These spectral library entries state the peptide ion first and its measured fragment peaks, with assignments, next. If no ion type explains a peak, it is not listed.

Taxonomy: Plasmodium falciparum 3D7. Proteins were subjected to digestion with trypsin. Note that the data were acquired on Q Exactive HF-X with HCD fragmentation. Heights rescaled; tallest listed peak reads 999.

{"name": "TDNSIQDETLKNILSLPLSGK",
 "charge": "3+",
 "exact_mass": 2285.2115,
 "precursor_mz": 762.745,
 "ions": [[501.304, 999, "y5"], [814.505, 570, "y8"], [701.424, 430, "y7"], [217.082, 378, "b2"], [291.167, 259, "y3"], [189.088, 235, "a2"], [400.147, 223, "b4-H2O"], [1041.636, 221, "y10"], [418.157, 178, "b4"], [878.492, 154, "y16(2+)"], [614.388, 140, "y6"], [204.135, 133, "y2"], [927.583, 129, "y9"], [1035.572, 124, "y19(2+)"], [331.124, 117, "b3"], [978.550, 114, "y18(2+)"], [869.986, 113, "y16-NH3(2+)"], [935.032, 111, "y17(2+)"], [1169.706, 108, "y11"], [486.218, 103, "int(IQDE)"], [202.082, 91, "int(NS)"], [201.123, 85, "int(SI)"], [483.296, 81, "y5-H2O"], [513.228, 74, "b5-H2O"], [1359.646, 60, "b12"], [183.114, 51, "int(SI-H2O)"], [390.164, 47, "a4"]]}
Estimated confidence: 99%

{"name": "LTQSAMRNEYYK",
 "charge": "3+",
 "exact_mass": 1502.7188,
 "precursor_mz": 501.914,
 "ions": [[129.103, 999, "y1-H2O"], [136.076, 900, "immonium Y"], [147.113, 737, "y1"], [187.145, 641, "a2"], [695.829, 546, "y11(2+)"], [310.176, 358, "y2"], [645.305, 346, "y10(2+)"], [215.140, 288, "b2"], [636.794, 248, "y10-NH3(2+)"], [581.272, 227, "y9(2+)"], [1161.532, 164, "y9"], [473.241, 102, "y3"]]}
Estimated confidence: 99%